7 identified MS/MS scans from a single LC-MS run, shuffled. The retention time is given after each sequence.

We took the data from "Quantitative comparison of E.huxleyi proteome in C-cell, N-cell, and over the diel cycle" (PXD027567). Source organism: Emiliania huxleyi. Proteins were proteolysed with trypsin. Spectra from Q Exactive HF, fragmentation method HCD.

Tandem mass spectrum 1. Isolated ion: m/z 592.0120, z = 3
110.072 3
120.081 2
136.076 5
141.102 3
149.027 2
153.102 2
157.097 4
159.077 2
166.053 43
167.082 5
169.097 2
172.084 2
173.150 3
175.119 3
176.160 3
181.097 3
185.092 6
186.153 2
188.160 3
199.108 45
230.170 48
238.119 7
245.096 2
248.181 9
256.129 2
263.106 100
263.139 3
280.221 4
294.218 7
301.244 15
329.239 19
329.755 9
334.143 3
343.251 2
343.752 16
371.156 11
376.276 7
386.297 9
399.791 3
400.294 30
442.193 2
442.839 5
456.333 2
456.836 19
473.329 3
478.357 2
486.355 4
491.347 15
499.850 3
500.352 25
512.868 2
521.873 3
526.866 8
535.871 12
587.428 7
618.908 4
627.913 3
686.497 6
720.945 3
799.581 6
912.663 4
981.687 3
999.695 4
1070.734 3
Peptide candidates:
  [TMT6plex]-K[TMT6plex]VIISAPSADAPM[Oxidation] (confidence 0.99)
Peaks accounted for: 263.106 = y2 | 230.170 = intact tag | 199.108 = y2-CH4SO | 166.053 = y1 | 400.294 = b3^2 | 500.352 = b5^2 | 456.836 = b4^2 | 343.752 = b2^2 | 491.347 = b5-H2O^2 | 535.871 = b6^2 | 371.156 = internal-PSAD | 526.866 = b6-H2O^2 | 294.218 = b1^2 | 587.428 = b1 | 238.119 = internal-SAP-H2O | 686.497 = b2 | 799.581 = b3 | 185.092 = internal-PS | 167.082 = internal-PS-H2O | 157.097 = internal-PS-CO | 912.663 = b4 | 618.908 = b8-H2O^2 | 999.695 = b5 | 981.687 = b5-H2O | 627.913 = b8^2 | 334.143 = y3 | 720.945 = b10^2 | 141.102 = internal-AP-CO | 1070.734 = b6 | 245.096 = y2-H2O | 256.129 = internal-SAP | 169.097 = internal-AP | 442.193 = internal-PSADA | 159.077 = internal-SA
Eluted at 118.1 min

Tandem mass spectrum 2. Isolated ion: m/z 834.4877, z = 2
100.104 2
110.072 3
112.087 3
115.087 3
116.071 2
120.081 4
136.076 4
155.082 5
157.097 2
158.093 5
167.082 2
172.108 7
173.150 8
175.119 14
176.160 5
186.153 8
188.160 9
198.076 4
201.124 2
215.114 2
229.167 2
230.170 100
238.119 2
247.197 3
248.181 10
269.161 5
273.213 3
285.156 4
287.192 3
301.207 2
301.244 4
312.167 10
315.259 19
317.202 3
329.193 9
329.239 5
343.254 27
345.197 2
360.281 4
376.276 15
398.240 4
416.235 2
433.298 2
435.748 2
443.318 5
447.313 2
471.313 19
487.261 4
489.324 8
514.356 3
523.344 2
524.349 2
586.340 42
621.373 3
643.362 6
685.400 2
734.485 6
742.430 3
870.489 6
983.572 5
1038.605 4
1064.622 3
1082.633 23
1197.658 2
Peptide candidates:
  [TMT6plex]-LQN[Deamidated]GVQLVVGTPGR (confidence 0.99)
Peaks accounted for: 230.170 = intact tag | 586.340 = b3 | 343.254 = b1 | 1082.633 = b8 | 471.313 = b2 | 315.259 = a1 | 175.119 = y1 | 312.167 = y3-NH3 | 329.193 = y3 | 643.362 = b4 | 870.489 = b6 | 983.572 = b7 | 158.093 = y1-NH3 | 155.082 = internal-PG | 443.318 = a2 | 285.156 = internal-GVQ | 398.240 = internal-GVQL | 487.261 = y5 | 1064.622 = b8-H2O | 112.087 = imm. R-NH3 | 742.430 = b5 | 1197.658 = y12 | 685.400 = y7 | 215.114 = y2-NH3 | 157.097 = internal-GV
Eluted at 155.3 min

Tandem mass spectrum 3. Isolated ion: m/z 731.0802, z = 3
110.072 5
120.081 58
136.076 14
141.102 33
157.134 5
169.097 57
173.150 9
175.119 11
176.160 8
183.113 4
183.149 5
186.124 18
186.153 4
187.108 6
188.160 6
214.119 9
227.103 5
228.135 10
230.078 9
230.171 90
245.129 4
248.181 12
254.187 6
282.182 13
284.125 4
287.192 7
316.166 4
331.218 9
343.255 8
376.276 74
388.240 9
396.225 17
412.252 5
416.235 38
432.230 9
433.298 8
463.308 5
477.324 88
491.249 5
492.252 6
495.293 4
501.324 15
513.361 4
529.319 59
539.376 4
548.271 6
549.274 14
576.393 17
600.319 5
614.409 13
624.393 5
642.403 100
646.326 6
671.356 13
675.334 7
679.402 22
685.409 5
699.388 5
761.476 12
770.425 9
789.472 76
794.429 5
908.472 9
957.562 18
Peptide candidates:
  [TMT6plex]-GELLFPAINVNDCVTK[TMT6plex] (confidence 0.99)
Peaks accounted for: 642.403 = b4 | 230.171 = intact tag | 477.324 = y2 | 789.472 = b5 | 376.276 = y1 | 529.319 = b3 | 120.081 = imm. F | 169.097 = internal-PA | 416.235 = b2 | 141.102 = internal-PA-CO | 679.402 = y4 | 186.124 = internal-NV-CO | 957.562 = b7 | 396.225 = internal-PAIN | 576.393 = y3 | 501.324 = a3 | 614.409 = a4 | 282.182 = internal-PAI | 761.476 = a5 | 228.135 = internal-IN | 214.119 = internal-NV | 230.078 = internal-ND | 908.472 = y6 | 388.240 = a2 | 287.192 = b1 | 794.429 = y5 | 624.393 = b4-H2O | 495.293 = internal-PAINV | 245.129 = internal-FP | 316.166 = internal-FPA
Eluted at 216.8 min

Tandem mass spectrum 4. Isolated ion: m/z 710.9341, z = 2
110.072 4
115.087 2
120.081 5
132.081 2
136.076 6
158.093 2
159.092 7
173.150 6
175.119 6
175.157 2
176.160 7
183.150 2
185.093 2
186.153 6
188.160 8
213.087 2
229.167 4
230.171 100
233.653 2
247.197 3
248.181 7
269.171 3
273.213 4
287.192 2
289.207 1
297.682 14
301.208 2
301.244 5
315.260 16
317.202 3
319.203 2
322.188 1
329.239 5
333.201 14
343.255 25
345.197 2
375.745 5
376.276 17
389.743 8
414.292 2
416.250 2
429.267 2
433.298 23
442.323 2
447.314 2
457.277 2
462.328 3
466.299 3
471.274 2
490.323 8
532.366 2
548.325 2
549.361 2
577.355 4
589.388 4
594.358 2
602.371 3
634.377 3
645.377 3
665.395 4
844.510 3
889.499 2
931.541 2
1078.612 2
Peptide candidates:
  [TMT6plex]-LFSGPTGVGK[TMT6plex] (confidence 0.99)
Peaks accounted for: 230.171 = intact tag | 343.255 = b1 | 433.298 = y2 | 376.276 = y1 | 315.260 = a1 | 490.323 = b2 | 120.081 = imm. F | 589.388 = y4 | 577.355 = b3 | 634.377 = b4 | 462.328 = a2 | 844.510 = y7 | 931.541 = y8 | 549.361 = a3 | 532.366 = y3 | 1078.612 = y9 | 889.499 = b7
Eluted at 133.4 min

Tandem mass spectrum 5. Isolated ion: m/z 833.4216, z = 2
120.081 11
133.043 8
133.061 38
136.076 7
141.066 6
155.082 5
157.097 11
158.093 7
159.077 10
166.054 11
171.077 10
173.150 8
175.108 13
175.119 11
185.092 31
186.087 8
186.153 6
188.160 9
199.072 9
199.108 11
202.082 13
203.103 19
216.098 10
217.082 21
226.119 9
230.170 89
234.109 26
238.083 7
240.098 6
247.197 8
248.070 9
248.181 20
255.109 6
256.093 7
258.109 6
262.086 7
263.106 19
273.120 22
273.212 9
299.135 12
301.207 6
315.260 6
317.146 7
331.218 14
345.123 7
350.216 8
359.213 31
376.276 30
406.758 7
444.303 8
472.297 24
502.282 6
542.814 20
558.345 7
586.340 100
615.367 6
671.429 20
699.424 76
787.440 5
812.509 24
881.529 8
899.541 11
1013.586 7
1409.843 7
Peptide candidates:
  [TMT6plex]-EINILSNASC[Carbamidomethyl]TTN (confidence 0.99)
Peaks accounted for: 586.340 = b3 | 230.170 = intact tag | 699.424 = b4 | 133.061 = y1 | 359.213 = b1 | 185.092 = internal-TT-H2O | 234.109 = y2 | 812.509 = b5 | 472.297 = b2 | 273.120 = internal-SNA | 217.082 = y2-NH3 | 671.429 = a4 | 203.103 = internal-TT | 331.218 = a1 | 202.082 = internal-SN | 175.108 = internal-TT-CO | 899.541 = b6 | 216.098 = y2-H2O | 159.077 = internal-AS | 248.070 = internal-SC[Carbamidomethyl] | 186.087 = internal-NA | 881.529 = b6-H2O | 133.043 = imm. C(cam) | 444.303 = a2 | 1013.586 = b7 | 158.093 = internal-NA-CO | 558.345 = a3 | 262.086 = internal-C[Carbamidomethyl]T | 317.146 = y3-H2O | 255.109 = internal-SNA-H2O | 141.066 = internal-AS-H2O
Eluted at 150.2 min

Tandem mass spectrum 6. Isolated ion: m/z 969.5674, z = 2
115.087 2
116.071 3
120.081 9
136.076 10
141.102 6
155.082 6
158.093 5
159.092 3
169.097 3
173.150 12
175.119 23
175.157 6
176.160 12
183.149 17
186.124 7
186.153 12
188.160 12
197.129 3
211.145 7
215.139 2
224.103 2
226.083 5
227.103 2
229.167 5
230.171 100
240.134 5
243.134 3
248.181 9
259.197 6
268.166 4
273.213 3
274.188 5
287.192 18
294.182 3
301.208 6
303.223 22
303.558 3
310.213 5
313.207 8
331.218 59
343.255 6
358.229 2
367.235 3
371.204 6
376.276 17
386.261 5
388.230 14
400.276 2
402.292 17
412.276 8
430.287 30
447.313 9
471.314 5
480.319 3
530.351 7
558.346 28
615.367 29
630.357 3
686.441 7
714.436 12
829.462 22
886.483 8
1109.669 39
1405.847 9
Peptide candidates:
  [TMT6plex]-TVQGVN[Deamidated]GPLVILENVR (confidence 0.99)
Peaks accounted for: 230.171 = intact tag | 331.218 = b1 | 1109.669 = y10 | 430.287 = b2 | 615.367 = b4 | 558.346 = b3 | 175.119 = y1 | 303.223 = a1 | 829.462 = b6 | 402.292 = a2 | 183.149 = internal-PL-CO | 388.230 = y3 | 714.436 = b5 | 412.276 = b2-H2O | 886.483 = b7 | 211.145 = internal-PL | 686.441 = a5 | 530.351 = a3 | 155.082 = internal-GP | 371.204 = y3-NH3 | 274.188 = y2 | 158.093 = y1-NH3 | 310.213 = internal-PLV | 268.166 = internal-GPL | 243.134 = internal-LE | 367.235 = internal-GPLV | 630.357 = y5 | 215.139 = internal-LE-CO
Eluted at 210.3 min

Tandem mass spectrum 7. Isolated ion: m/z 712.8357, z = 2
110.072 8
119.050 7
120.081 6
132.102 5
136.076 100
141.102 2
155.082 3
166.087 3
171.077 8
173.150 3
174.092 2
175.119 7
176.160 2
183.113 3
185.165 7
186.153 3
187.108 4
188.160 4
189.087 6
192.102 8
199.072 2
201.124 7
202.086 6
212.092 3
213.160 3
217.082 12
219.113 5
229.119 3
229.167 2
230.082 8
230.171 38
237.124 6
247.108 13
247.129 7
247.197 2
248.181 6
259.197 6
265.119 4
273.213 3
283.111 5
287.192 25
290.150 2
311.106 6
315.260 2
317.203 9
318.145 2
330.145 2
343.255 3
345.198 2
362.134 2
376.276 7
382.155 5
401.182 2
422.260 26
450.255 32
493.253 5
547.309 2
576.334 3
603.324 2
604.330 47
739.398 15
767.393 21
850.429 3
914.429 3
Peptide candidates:
  [TMT6plex]-GYPGYM[Oxidation]YTDL (confidence 0.99)
Peaks accounted for: 136.076 = imm. Y | 604.330 = b4 | 230.171 = intact tag | 450.255 = b2 | 422.260 = a2 | 287.192 = b1 | 767.393 = b5 | 739.398 = a5 | 247.108 = internal-YT-H2O | 217.082 = internal-TD | 247.129 = y2 | 189.087 = internal-TD-CO | 311.106 = internal-YM[Oxidation] | 237.124 = internal-YT-CO | 259.197 = a1 | 132.102 = y1 | 283.111 = internal-YM[Oxidation]-CO | 265.119 = internal-YT | 914.429 = b6 | 850.429 = b6-CH4SO | 229.119 = y2-H2O | 576.334 = a4 | 155.082 = internal-PG | 318.145 = internal-YPG | 547.309 = b3 | 199.072 = internal-TD-H2O
Eluted at 157.1 min